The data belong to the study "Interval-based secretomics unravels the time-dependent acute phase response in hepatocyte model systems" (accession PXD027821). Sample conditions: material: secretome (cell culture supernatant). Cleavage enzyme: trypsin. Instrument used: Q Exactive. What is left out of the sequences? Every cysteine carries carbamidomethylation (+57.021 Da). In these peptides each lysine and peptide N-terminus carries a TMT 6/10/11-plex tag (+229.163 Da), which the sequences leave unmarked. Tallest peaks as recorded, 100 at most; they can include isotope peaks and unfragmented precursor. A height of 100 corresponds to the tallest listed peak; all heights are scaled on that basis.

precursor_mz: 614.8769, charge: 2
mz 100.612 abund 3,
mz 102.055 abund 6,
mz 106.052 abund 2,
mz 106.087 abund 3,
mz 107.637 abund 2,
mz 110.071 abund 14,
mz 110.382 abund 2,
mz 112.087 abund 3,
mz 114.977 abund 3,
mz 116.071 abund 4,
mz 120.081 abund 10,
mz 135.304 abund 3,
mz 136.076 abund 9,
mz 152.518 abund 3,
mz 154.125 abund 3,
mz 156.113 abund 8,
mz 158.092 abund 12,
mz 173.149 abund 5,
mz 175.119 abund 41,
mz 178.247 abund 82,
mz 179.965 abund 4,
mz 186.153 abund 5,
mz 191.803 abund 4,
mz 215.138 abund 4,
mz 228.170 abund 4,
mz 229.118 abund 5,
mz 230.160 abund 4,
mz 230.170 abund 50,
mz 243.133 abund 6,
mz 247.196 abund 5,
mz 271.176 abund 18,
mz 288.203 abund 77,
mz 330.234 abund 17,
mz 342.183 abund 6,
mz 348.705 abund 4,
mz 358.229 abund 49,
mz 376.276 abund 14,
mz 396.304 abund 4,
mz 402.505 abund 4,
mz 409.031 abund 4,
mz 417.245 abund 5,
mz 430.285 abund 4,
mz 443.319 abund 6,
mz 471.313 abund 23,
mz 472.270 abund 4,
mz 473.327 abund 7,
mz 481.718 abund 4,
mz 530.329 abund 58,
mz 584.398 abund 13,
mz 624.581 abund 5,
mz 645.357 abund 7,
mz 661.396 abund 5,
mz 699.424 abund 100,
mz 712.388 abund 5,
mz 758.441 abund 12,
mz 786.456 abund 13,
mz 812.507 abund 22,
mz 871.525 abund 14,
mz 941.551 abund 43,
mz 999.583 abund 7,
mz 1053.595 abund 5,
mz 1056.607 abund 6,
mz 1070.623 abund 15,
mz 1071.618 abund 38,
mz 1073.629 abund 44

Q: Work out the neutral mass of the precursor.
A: Applying (m/z − 1.00728) × 2 yields 1227.739 Da.

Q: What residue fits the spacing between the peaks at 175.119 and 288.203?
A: The residue matching the gap of 113.084 is leucine or isoleucine (L/I), residue mass 113.084.

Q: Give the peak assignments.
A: 175.119 -> y1+, 288.203 -> y2+, 417.245 -> y3+, 530.329 -> y4+, 645.357 -> y5+, 758.441 -> y6+, 871.525 -> y7+, 358.229 -> b1+, 471.313 -> b2+, 584.398 -> b3+, 699.424 -> b4+, 812.507 -> b5+, 941.551 -> b6+, 158.092 -> y1-NH3+, 271.176 -> y2-NH3+, 330.234 -> a1+, 443.319 -> a2+, 215.138 -> internal LE-CO, 229.118 -> internal LD, 243.133 -> internal LE, 102.055 -> E immonium, 112.087 -> R-NH3 immonium, 230.170 -> whole tag

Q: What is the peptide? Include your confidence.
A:
* QLLDLELR, 0.99

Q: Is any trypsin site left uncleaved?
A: None.

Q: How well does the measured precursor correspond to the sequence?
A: Since the calculated m/z is 614.8768, the error works out to +0.2 ppm.